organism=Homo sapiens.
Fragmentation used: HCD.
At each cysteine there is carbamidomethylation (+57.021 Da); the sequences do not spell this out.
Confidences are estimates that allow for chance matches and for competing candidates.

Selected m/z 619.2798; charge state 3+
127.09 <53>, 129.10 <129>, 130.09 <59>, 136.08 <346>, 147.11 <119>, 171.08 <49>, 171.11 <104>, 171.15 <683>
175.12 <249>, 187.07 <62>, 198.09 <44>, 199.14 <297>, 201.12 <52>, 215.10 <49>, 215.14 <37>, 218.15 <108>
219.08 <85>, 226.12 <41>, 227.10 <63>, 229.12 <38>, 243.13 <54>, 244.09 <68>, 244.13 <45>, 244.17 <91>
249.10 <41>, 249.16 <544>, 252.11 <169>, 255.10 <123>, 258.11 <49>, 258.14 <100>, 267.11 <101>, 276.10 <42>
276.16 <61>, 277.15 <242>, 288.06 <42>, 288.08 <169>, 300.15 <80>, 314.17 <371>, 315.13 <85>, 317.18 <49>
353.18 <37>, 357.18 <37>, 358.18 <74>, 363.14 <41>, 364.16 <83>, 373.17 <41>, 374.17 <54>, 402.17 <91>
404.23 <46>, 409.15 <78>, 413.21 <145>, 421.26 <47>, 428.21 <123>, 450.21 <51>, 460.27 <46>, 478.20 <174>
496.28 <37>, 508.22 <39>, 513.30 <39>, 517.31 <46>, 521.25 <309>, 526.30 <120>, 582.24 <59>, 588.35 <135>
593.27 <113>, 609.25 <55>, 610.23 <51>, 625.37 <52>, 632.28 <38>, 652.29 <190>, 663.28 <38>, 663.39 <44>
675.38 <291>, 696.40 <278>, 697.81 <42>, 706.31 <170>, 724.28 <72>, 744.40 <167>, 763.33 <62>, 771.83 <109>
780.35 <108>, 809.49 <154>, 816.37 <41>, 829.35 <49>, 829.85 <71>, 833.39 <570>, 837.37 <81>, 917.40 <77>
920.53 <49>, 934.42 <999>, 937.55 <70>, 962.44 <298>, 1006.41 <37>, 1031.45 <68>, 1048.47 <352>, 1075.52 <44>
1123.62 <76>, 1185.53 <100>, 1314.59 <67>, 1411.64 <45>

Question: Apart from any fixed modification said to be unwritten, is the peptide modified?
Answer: Nope.

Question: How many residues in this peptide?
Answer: 17 residues in total.

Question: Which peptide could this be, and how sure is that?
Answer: VVDMPEHNPGQMGGTMR - confident, 99%

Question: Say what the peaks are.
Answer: 175.12 -> y1, 521.25 -> y5, 652.29 -> y6, 780.35 -> y7, 837.37 -> y8, 934.42 -> y9, 1048.47 -> y10, 1185.53 -> y11, 593.27 -> y11²⁺, 706.31 -> y13²⁺, 771.83 -> y14²⁺, 829.35 -> y15²⁺, 199.14 -> b2, 314.17 -> b3, 917.40 -> y9-NH3, 1031.45 -> y10-NH3, 171.15 -> a2, 364.16 -> PEH internal, 478.20 -> PEHN internal, 632.28 -> PEHNPG internal, 829.85 -> y15²⁺ isotope

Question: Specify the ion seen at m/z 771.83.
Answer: It is y14²⁺ at m/z 771.83: the last 14 residues (MPEHNPGQMGGTMR), charge 2+.

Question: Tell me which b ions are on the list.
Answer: b2 and b3.

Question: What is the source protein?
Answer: CTP synthase 1 (CTPS1, P17812), residues 433 to 449.

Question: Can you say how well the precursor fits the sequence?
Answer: The computed m/z is 619.2798; the error is therefore 0.0 ppm.